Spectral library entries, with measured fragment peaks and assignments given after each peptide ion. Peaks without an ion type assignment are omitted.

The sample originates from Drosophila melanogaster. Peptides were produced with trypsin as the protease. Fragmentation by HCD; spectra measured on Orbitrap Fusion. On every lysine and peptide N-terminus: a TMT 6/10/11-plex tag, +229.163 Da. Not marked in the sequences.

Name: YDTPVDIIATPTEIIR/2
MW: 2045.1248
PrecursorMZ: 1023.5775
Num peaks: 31
175.119 208 y(1)
230.170 459 cleaved tag
271.177 43 y(2)-NH3
288.203 38 y(2)
310.140 63 internal-PTE-H2O
312.156 130 internal-PVD
328.151 106 internal-PTE
365.239 152 a(1)
393.234 188 b(1)
401.288 129 y(3)
413.240 42 internal-DIIA
425.240 65 internal-PVDI
441.235 97 internal-PTEI
508.261 999 b(2)
581.315 170 a(3)
609.310 320 b(3)
711.405 63 y(6)-NH3
728.432 165 y(6)
777.437 40 a(5)
805.431 65 b(5)
829.480 66 y(7)
900.518 121 y(8)
920.459 500 b(6)
1013.602 105 y(9)
1033.543 162 b(7)
1126.686 348 y(10)
1146.628 75 b(8)
1217.665 53 b(9)
1241.714 65 y(11)
1437.836 161 y(13)
1538.884 87 y(14)
ID confidence: 90%

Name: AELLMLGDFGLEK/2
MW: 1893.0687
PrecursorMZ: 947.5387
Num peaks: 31
120.080 42 immonium F
230.170 999 cleaved tag
273.211 183 a(1)
301.206 272 b(1)
376.274 609 y(1)
402.254 234 a(2)
430.248 959 b(2)
487.306 53 y(2)-H2O
505.317 250 y(2)
515.337 239 a(3)
543.332 850 b(3)
618.400 92 y(3)
628.422 122 a(4)
656.416 932 b(4)
675.422 255 y(4)
759.460 60 a(5)
787.456 524 b(5)
822.490 542 y(5)
900.540 207 b(6)
937.516 91 y(6)
957.561 65 b(7)
994.539 280 y(7)
1072.587 271 b(8)
1107.622 229 y(8)
1219.655 47 b(9)
1220.657 53 y(9)-H2O
1238.663 185 y(9)
1276.677 55 b(10)
1277.679 75 b(10) isotope
1351.744 56 y(10)
1464.823 52 y(11)
ID confidence: 99%